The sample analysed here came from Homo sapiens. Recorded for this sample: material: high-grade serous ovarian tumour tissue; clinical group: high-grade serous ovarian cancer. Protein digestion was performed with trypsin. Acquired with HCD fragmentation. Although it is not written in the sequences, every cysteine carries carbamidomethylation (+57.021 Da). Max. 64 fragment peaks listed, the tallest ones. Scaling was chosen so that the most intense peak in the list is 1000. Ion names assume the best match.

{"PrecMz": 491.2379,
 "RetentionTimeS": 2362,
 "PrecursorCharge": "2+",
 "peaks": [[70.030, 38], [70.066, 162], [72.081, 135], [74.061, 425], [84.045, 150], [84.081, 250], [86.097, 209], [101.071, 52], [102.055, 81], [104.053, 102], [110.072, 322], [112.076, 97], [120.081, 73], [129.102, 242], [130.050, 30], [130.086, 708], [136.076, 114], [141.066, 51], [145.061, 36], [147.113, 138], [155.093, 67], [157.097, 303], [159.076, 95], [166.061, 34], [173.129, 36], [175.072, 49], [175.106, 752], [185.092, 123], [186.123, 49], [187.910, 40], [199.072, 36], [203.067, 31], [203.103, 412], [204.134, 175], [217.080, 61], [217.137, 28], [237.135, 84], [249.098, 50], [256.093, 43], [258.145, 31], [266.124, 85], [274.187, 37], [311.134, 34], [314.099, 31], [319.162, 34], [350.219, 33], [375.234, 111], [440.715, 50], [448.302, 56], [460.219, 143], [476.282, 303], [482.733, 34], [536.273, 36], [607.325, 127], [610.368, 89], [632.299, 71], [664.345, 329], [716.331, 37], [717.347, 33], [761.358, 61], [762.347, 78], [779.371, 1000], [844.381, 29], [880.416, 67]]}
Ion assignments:
* 274.187 = y2 +VR
* 375.234 = y3 +T
* 476.282 = y4 +T
* 607.325 = y5 +M
* 664.345 = y6 +G
* 779.371 = y7 +N[Deamidated]
* 880.416 = y8 +T
* 440.715 = y8^2
* 203.103 = b2 +TT
* 761.358 = y7-H2O
* 762.347 = y7-NH3
* 185.092 = b2-H2O
* 74.061 = a1
* 175.106 = a2
* 199.072 = internal TN[Deamidated]-H2O
* 217.080 = internal TN[Deamidated]
* 72.081 = immonium V
* 104.053 = immonium M
Top hit: TTN[Deamidated]GMTTVR
P(correct): 0.99
Modified residues: deamidation on N3
Calculated monoisotopic mass: 980.4597 Da
Error: +1.6 ppm
Share of listed intensity explained: 48%
Protein: Solute carrier family 15 member 2 (SLC15A2, Q16348)
Position in protein: 510-518
Species: Homo sapiens
Neutral mass: 980.461 Da
Residues whose order the peaks leave open: V8-R9